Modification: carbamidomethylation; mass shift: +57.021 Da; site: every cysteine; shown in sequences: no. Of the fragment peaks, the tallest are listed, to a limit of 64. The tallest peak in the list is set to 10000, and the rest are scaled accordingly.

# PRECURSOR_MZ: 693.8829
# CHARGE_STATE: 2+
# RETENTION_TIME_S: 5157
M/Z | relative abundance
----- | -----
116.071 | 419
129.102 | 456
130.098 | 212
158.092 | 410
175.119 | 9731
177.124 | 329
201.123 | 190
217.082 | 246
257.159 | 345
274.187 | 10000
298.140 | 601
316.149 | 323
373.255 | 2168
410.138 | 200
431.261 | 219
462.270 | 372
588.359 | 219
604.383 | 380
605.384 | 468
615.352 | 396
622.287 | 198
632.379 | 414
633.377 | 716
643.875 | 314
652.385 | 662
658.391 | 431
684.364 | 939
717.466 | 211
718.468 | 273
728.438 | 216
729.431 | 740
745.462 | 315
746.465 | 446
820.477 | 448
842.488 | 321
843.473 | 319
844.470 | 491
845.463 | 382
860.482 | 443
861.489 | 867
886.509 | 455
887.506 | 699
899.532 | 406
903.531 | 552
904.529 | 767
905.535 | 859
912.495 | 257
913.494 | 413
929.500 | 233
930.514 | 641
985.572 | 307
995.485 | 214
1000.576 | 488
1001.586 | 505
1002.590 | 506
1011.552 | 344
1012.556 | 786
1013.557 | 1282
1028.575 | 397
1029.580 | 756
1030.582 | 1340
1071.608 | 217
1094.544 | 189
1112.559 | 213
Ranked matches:
1) DTVATGLAGAVNVAK (90%)
Mods: none | Theoretical neutral mass: 1385.7514 Da | Error: -0.1 ppm | Matched intensity: 11% | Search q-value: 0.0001 | Measured neutral mass: 1385.751 Da
What each peak is:
431.261 → y4
658.391 → y7 +GAV
729.431 → y8 +A
899.532 → y10 +GL
1000.576 → y11 +T
1071.608 → y12 +A
217.082 → b2 +DT
316.149 → b3 +V
129.102 → y1-H2O
201.123 → y2-NH3
298.140 → b3-H2O
1001.586 → y11 13C
1002.590 → y11 13C2

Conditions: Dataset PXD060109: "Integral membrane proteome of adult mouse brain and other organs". The sample was obtained from Mus musculus. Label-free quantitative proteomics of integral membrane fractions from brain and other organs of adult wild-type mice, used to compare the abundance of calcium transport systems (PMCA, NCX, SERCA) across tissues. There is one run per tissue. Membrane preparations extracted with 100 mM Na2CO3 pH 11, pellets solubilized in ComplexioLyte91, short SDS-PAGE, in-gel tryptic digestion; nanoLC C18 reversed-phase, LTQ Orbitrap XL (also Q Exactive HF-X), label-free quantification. Conditions of this sample: genotype: wild type; material: skeletal muscle; extract: integral membrane fraction (carbonate-extracted); time: adult. The protease used was trypsin.